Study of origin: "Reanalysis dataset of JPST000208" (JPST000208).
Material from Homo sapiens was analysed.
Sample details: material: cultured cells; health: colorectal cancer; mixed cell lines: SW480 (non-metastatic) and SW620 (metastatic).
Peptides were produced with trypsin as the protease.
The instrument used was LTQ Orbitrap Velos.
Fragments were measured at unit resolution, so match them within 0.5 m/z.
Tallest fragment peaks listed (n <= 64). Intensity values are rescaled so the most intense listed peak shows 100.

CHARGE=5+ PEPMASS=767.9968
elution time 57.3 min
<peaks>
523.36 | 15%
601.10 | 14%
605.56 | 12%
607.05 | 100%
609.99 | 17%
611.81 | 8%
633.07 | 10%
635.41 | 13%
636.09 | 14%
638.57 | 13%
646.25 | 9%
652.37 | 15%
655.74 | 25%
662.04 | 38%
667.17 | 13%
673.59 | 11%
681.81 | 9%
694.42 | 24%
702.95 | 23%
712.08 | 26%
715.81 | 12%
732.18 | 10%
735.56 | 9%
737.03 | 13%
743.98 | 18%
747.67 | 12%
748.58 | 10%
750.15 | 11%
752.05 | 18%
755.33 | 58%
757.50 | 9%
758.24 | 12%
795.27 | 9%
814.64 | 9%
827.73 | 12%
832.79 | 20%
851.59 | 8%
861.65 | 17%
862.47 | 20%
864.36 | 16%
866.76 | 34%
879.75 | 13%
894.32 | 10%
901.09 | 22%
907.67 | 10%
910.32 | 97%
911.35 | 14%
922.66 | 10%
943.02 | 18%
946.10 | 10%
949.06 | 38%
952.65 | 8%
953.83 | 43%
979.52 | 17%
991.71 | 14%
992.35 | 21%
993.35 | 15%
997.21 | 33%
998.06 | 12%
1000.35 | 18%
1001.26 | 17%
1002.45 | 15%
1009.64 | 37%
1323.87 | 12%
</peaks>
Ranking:
#1 M[Oxidation]LLHSEQHPGQLKDNVSSPGGATIHALHVLESGGFR - high, 90%
PTMs: oxidation on M1
Intensity explained: 42%
Bond coverage: 10 of 35
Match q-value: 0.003
From protein: Pyrroline-5-carboxylate reductase 1, mitochondrial (PYCR1, P32322)
Observed mass: 3834.948 Da
Fragment matches: 607.05 (y18+++), 910.32 (y18++), 953.83 (y19++), 949.06 (y28+++), 662.04 (y12++), 1009.64 (b18++), 997.21 (y20++), 694.42 (b12++), 992.35 (b8), 861.65 (y17++), 864.36 (y8), 523.36 (y5), 993.35 (b8 13C), 652.37 (y6), 922.66 (b16++)